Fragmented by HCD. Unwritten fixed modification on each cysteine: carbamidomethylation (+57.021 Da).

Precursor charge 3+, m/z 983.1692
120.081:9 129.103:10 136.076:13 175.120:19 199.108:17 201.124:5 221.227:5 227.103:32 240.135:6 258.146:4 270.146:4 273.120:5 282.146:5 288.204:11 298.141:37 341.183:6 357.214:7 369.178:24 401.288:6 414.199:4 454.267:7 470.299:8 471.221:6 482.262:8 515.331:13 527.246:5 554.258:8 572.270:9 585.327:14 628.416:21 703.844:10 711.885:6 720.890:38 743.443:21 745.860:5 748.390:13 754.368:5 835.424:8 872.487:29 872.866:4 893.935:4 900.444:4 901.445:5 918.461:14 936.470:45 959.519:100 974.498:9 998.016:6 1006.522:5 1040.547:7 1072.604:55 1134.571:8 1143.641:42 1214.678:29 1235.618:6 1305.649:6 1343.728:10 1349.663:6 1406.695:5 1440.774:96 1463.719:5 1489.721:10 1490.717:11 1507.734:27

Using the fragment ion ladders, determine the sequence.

Precursor m/z 983.1692 at 3+ works out to 2946.486 Da neutral mass.

Stepping through the y ions from the C-terminus, beginning from water plus a proton (19.018):
y1 175.120: +156.102 = R
y2 288.204: +113.084 = L/I
y3 401.288: +113.084 = L/I
y4 515.331: +114.043 = N
y5 628.416: +113.085 = L/I
y6 743.443: +115.027 = D
y7 872.487: +129.044 = E
y8 959.519: +87.032 = S
y9 1072.604: +113.085 = L/I
y10 1143.641: +71.037 = A
y11 1214.678: +71.037 = A
y12 1343.728: +129.050 = E
y13 1440.774: +97.046 = P
The last y ion falls 1506.72 short of MH+, which corresponds to residues left unassigned

The b ions, taken from the N-terminus, build up from a proton (1.007):
b2 258.146: +257.139 = a gap (could be E + K, or R + T, in either order)
b3 357.214: +99.068 = V
b4 470.299: +113.085 = L/I
b5 585.327: +115.028 = D
b6 748.390: +163.063 = Y
b7 835.424: +87.034 = S
b8 936.470: +101.046 = T
b10 1134.571: +198.101 = a gap (could be P + T, in either order)
b11 1235.618: +101.047 = T
b12 1349.663: +114.045 = N
b13 1406.695: +57.032 = G
b14 1507.734: +101.039 = T

What the steps support is <gap 257.139>VLDYST<gap 198.101>TNGTPEAALSEDLNLLR; they leave the rest open. Leu and Ile weigh the same, so both are written L.

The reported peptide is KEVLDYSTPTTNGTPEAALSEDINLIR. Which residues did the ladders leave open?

257.139 = KE (calculated 257.138)
198.101 = PT (calculated 198.100)
The whole peptide comes to 2946.482 Da, against 2946.486 measured.

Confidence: 99%
Peak assignments: 959.52 -> y8 | 1440.77 -> y13 | 1072.60 -> y9 | 936.47 -> b8 | 1143.64 -> y10 | 720.89 -> y13++ | 298.14 -> int. PEA | 227.10 -> int. PE | 1214.68 -> y11 | 872.49 -> y7 | 1507.73 -> b14 | 369.18 -> int. PEAA | 743.44 -> y6 | 628.42 -> y5 | 175.12 -> y1 | 199.11 -> int. TP | 585.33 -> b5 | 918.46 -> b8-H2O | 515.33 -> y4 | 136.08 -> immonium Y | 748.39 -> b6 | 1490.72 -> b14-NH3 | 288.20 -> y2 | 703.84 -> b13++ | 1489.72 -> b14-H2O | 1343.73 -> y12 | 572.27 -> int. PTTNGT | 470.30 -> b4 | 835.42 -> b7 | 1134.57 -> b10 | 482.26 -> int. PEAAL | 357.21 -> b3 | 1235.62 -> b11 | 401.29 -> y3 | 998.02 -> y19-NH3++ | 471.22 -> int. PTTNG | 240.14 -> b2-H2O | 1349.66 -> b12 | 711.89 -> y13-H2O++ | 745.86 -> b14-NH3++ | 273.12 -> int. TNG | 201.12 -> int. LS | 1406.70 -> b13 | 754.37 -> b14++ | 1006.52 -> y19++ | 414.20 -> int. PTTN | 258.15 -> b2 | 893.94 -> b17-H2O++